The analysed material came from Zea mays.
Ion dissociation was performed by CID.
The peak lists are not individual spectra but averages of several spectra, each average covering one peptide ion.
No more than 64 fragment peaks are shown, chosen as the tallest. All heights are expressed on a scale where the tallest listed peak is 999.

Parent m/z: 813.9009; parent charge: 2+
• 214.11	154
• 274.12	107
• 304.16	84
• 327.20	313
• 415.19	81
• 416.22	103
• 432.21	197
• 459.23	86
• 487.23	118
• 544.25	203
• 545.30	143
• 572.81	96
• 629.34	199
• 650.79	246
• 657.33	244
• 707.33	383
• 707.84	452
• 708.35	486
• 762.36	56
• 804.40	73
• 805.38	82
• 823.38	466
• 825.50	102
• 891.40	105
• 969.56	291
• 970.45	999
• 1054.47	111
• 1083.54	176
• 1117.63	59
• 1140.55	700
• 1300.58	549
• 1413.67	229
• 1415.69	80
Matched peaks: 214.11 (b2), 274.12 (int. IC[+57.0215]), 304.16 (y2), 327.20 (b3), 415.19 (y3-NH3), 432.21 (y3), 459.23 (a4), 487.23 (b4), 544.25 (b5), 545.30 (y4), 629.34 (a6), 650.79 (y10++), 657.33 (b6), 707.33 (y11++), 707.84 (y11++ isotope), 708.35 (y5), 804.40 (b7), 805.38 (precursor-NH3++), 823.38 (y6), 970.45 (y7), 1083.54 (y8), 1140.55 (y9), 1300.58 (y10), 1413.67 (y11)
Proposed peptide: NVIC[+57.0215]GIFDYLQER
How sure: 99%
Modified residues: carbamidomethylation on C4 | Formula: C72H111N19O22S | Theoretical neutral mass: 1625.7872 Da | Stretches of unproven order: N1-V2, E12-R13